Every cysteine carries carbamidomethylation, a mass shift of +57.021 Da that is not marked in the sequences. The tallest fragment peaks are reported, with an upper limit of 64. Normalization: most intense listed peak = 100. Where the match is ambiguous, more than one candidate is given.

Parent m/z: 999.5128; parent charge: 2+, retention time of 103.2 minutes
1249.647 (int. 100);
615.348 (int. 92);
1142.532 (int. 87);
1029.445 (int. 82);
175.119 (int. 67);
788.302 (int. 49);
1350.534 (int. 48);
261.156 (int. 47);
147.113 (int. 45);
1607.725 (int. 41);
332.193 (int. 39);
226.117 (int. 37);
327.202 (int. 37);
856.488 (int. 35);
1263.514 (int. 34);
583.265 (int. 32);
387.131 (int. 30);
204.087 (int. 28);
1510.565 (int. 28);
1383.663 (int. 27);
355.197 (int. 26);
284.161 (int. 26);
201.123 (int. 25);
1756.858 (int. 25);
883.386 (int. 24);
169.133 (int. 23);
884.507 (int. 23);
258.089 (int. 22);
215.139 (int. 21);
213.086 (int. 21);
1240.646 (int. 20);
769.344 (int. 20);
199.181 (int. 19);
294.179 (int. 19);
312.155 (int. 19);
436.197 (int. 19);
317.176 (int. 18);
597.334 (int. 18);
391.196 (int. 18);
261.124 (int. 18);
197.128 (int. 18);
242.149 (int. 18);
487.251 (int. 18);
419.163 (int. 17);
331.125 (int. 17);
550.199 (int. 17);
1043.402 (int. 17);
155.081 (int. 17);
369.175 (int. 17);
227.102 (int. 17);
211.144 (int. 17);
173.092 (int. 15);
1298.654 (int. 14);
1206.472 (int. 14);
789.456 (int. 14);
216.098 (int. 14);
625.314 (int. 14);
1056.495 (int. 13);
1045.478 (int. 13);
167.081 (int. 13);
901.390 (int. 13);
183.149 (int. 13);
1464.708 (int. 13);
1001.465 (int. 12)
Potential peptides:
  AGIPCEYTHIGALPSVANK: strong
Modified residues: only the fixed ones
Molecular formula: C88H140N24O27S
Theoretical neutral mass: 1997.0040 Da
Error: +3.5 ppm
Intensity explained: 37%
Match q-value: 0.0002
Measured neutral mass: 1997.011 Da
Annotated peaks:
147.113,y1
242.149,b3
261.156,y2
284.161,int PSV
332.193,y3
355.197,int PSVA
387.131,int PCE
550.199,int PCEY
597.334,y6-H2O
615.348,y6
788.302,int PCEYTH
856.488,y9
1029.445,b9
1142.532,b10
1383.663,b13
1756.858,y16

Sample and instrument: Sample: Schistosoma mansoni. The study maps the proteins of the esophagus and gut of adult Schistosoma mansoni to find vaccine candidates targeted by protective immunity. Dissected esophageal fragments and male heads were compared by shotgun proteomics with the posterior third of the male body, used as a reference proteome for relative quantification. Recorded for this sample: material: male head; time: adult, 45 days after mouse infection; sex: male. Protease for the digest: trypsin.